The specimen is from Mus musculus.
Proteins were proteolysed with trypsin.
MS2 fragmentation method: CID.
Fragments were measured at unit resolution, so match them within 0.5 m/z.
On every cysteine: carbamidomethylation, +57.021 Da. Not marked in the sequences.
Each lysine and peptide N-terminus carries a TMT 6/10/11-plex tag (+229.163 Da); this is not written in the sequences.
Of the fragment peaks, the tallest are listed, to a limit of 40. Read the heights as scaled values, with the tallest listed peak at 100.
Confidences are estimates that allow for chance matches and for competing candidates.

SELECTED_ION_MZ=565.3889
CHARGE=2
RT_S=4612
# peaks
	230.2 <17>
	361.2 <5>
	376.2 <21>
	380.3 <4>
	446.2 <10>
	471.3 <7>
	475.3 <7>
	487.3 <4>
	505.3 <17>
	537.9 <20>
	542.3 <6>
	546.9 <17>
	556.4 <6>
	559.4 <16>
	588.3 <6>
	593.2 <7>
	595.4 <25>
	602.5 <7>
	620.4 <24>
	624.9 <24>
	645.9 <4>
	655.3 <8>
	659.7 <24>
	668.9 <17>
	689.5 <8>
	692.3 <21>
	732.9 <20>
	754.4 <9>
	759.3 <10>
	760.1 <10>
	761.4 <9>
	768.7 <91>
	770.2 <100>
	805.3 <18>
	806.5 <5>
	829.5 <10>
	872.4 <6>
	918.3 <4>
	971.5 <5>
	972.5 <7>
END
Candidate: AGLALVK
Assignment confidence: 90%
PTMs: only the fixed ones
Elemental formula: C47[13C]8H98N10[15N]2O12
Mass error: -0.3 ppm
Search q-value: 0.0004
From protein: F-box/WD repeat-containing protein 9 (Fbxw9, F8VPX2)
Residues: 295-301
Neutral mass: 1128.763 Da
Order taken from the database: G2-L3
Matched peaks: y1 376.2; y2 475.3; y3 588.3; y6 829.5; b3 471.3; b4 542.3; b5 655.3; b6 754.4; precursor-H2O^2 556.4